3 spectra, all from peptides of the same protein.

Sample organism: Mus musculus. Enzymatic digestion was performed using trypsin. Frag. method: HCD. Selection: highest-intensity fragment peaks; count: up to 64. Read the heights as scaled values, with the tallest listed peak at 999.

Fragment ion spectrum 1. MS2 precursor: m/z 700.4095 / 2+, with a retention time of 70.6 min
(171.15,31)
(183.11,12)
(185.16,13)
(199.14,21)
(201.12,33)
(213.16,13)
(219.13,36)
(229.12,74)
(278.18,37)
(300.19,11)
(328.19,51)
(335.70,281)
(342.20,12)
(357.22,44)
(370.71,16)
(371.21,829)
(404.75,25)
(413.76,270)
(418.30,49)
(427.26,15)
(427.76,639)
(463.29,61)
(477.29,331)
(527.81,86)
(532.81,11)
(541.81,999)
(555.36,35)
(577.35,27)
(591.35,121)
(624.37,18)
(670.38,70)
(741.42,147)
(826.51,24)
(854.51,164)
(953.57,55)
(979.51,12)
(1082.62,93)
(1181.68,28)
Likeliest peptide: [+304.2071]-LHDAIVEVVT, probability 99%
Fragment ions:
541.81 → b7++
427.76 → b5++
477.29 → b6++
854.51 → b5+
741.42 → b4+
591.35 → b8++
1082.62 → b7+
229.12 → VE internal
670.38 → b3+
953.57 → b6+
328.19 → VEV internal
418.30 → b1+
219.13 → y2+
555.36 → b2+
201.12 → y2-H2O+
171.15 → VV-CO internal
1181.68 → b8+
826.51 → a5+
199.14 → VV internal
427.26 → VEVV internal
213.16 → IV internal
185.16 → IV-CO internal
342.20 → IVE internal
532.81 → b7-H2O++
300.19 → y3-H2O+

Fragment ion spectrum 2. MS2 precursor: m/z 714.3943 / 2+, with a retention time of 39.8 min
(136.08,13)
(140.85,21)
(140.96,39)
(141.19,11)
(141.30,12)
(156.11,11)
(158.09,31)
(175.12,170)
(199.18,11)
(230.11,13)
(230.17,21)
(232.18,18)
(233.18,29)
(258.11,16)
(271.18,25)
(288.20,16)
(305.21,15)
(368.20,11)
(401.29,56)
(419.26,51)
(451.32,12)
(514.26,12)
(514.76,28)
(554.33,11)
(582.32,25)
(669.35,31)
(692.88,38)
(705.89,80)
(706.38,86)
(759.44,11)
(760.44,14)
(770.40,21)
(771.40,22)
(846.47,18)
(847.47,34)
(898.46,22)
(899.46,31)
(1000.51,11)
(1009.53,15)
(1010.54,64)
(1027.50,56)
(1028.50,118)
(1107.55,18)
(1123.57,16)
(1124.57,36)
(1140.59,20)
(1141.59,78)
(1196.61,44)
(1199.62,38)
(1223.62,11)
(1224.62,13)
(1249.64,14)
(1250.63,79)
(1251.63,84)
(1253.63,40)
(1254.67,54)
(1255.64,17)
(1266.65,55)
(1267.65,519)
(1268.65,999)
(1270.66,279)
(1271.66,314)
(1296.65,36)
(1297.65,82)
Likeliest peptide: [+304.2071]-NYSTQELLR, probability 99%
Fragment ions:
175.12 → y1+
401.29 → y3+
1027.50 → b6+
419.26 → b1+
158.09 → y1-NH3+
669.35 → b3+
582.32 → b2+
271.18 → y2-NH3+
898.46 → b5+
770.40 → b4+
1140.59 → b7+
846.47 → y7+
288.20 → y2+
1009.53 → y8+
305.21 → cleaved tag
136.08 → Y immonium
554.33 → a2+
759.44 → y6+

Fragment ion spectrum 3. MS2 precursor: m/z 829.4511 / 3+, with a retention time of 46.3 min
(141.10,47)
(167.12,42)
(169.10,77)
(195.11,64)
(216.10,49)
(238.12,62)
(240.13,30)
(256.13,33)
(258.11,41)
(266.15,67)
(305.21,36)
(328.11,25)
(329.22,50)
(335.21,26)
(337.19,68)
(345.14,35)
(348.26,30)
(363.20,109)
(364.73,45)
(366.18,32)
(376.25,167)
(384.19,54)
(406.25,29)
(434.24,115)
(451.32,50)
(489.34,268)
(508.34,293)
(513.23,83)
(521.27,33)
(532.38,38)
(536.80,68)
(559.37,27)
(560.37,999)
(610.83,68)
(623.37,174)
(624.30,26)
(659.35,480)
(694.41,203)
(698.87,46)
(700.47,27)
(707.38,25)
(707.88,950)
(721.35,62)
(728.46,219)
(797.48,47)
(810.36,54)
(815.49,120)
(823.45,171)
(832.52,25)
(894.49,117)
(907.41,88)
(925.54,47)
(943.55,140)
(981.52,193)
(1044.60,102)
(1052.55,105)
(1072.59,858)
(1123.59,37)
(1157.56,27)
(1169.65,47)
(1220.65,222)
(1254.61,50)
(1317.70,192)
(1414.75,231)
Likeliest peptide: [+304.2071]-ALAPASQEPPPAASAEADGK[+304.2071], probability 99%
Fragment ions:
560.37 → b3+
707.88 → y12++
1072.59 → b8+
659.35 → y11++
508.34 → y2+
489.34 → b2+
1414.75 → y12+
1220.65 → y10+
728.46 → b5+
694.41 → y4+
981.52 → y7+
1317.70 → y11+
623.37 → y3+
823.45 → y5+
376.25 → b1+
943.55 → b7+
815.49 → b6+
894.49 → y6+
434.24 → PPPAA internal
363.20 → PPPA internal
1052.55 → y8+
1044.60 → a8+
513.23 → PASQE internal
169.10 → AP internal
337.19 → PPAA internal
610.83 → y10++
266.15 → PPA internal
195.11 → PP internal
238.12 → PAS-H2O internal
384.19 → PASQ internal
451.32 → y1+
216.10 → SQ internal
141.10 → AP-CO internal
925.54 → b7-H2O+
1169.65 → b9+
797.48 → b6-H2O+
698.87 → y12-H2O++
167.12 → PP-CO internal
258.11 → QE internal
532.38 → a3+
1123.59 → y9+
305.21 → cleaved tag
345.14 → SQE internal
256.13 → PAS internal
521.27 → PPPAAS internal
240.13 → APA internal
348.26 → a1+
700.47 → a5+

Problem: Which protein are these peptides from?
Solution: Dynamin-1-like protein (Dnm1l, Q8K1M6).

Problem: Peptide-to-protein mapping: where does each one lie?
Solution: NYSTQELLR (448-456), LHDAIVEVVT (460-469), ALAPASQEPPPAASAEADGK (539-558).

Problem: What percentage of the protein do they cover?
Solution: 39/736 residues (5%).